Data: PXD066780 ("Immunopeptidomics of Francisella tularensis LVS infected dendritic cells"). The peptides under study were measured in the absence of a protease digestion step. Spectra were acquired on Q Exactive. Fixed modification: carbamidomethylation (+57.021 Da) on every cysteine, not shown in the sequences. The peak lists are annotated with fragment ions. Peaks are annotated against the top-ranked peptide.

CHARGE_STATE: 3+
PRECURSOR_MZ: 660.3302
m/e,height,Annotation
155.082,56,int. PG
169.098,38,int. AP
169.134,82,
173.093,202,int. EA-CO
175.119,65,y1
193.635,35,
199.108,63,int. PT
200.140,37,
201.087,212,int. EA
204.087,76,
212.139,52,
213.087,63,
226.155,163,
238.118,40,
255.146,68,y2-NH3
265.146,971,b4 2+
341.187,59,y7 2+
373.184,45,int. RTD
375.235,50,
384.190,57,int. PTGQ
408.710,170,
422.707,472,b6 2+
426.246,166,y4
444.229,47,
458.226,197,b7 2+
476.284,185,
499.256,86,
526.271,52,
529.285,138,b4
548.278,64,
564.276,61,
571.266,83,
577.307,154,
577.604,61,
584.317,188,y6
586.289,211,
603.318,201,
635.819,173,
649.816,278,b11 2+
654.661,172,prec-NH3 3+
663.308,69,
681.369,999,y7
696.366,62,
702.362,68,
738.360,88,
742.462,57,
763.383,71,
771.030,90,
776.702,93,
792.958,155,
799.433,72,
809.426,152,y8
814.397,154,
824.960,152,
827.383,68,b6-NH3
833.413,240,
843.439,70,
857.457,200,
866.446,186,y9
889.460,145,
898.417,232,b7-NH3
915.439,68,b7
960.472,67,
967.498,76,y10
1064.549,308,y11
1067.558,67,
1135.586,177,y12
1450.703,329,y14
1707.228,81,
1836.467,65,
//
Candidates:
* RRTDWEAPTGQPSAPGPR | 0.90
PTMs: none
Formula: C84H131N29O27
Precursor error: -4.1 ppm
Bond coverage: 10 of 17
Source protein: TBC1 domain family member 1 (Tbc1d1, Q60949)
Location: 207-224
Precursor neutral mass: 1977.969 Da
Order taken from the database: R1-D4, W5-E6, S13-A14, P15-P17